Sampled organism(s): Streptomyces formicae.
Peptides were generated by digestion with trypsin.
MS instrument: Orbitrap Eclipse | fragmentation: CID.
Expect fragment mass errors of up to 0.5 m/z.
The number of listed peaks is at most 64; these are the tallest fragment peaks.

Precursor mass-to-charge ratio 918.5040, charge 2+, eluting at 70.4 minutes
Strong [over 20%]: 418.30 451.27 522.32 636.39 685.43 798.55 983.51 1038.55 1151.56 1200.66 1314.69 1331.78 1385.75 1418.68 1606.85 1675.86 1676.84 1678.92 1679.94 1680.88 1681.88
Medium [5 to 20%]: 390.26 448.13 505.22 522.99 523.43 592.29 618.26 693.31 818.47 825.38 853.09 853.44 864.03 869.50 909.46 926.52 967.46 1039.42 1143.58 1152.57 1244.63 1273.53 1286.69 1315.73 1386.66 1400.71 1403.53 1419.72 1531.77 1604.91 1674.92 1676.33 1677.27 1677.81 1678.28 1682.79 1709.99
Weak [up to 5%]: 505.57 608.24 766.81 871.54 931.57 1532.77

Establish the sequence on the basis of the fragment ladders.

The precursor m/z of 918.5040 at charge 2+ translates to a neutral mass of 1834.993 Da.

The y series is read from the C-terminus and starts from water plus a proton (19.018):
y1 451.27: +432.25 = K(+304.21)
y2 522.32: +71.05 = A
y3 685.43: +163.11 = Y
y4 798.55: +113.12 = L/I
y5 869.50: +70.95 = A
y6 926.52: +57.02 = G
y7 983.51: +56.99 = G
y8 1143.58: +160.07 = C(+57.02)
y9 1200.66: +57.08 = G
y10 1331.78: +131.12 = M
y11 1418.68: +86.90 = S
Beyond the last y ion, up to the whole peptide (MH+): 417.32 = L/I with the terminal +304.21

b series read N-terminus first; origin at a proton (1.007):
b1 418.30: +417.29 = L/I with the terminal +304.21
b2 505.22: +86.92 = S
b3 636.39: +131.17 = M
b4 693.31: +56.92 = G
b5 853.44: +160.13 = C(+57.02)
b(n) 967.46: +114.02 = a gap consistent with N, or G + G
b(n) 1038.55: +71.09 = A
b(n) 1151.56: +113.01 = L/I
b(n) 1314.69: +163.13 = Y
b(n) 1385.75: +71.06 = A
From the last b ion up to MH+ less water: 432.24 = K(+304.21)

It matches (+304.21)-LSMGC(+57.02)GGALYAK(+304.21), which is 1834.993 Da by calculation. Caveat: nothing in these steps tells L from I.

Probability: 99%
Interpreted peaks: 390.26 -> a1, 418.30 -> b1, 451.27 -> y1, 505.22 -> b2, 522.32 -> y2, 608.24 -> a3, 618.26 -> b3-H2O, 636.39 -> b3, 685.43 -> y3, 693.31 -> b4, 798.55 -> y4, 825.38 -> a5, 853.44 -> b5, 869.50 -> y5, 909.46 -> p-H2O²⁺, 926.52 -> y6, 967.46 -> b7, 983.51 -> y7, 1038.55 -> b8, 1039.42 -> b8+i, 1143.58 -> y8, 1151.56 -> b9, 1152.57 -> b9+i, 1200.66 -> y9, 1286.69 -> a10, 1314.69 -> b10, 1315.73 -> b10+i, 1331.78 -> y10, 1385.75 -> b11, 1386.66 -> b11+i, 1400.71 -> y11-H2O, 1418.68 -> y11, 1419.72 -> y11+i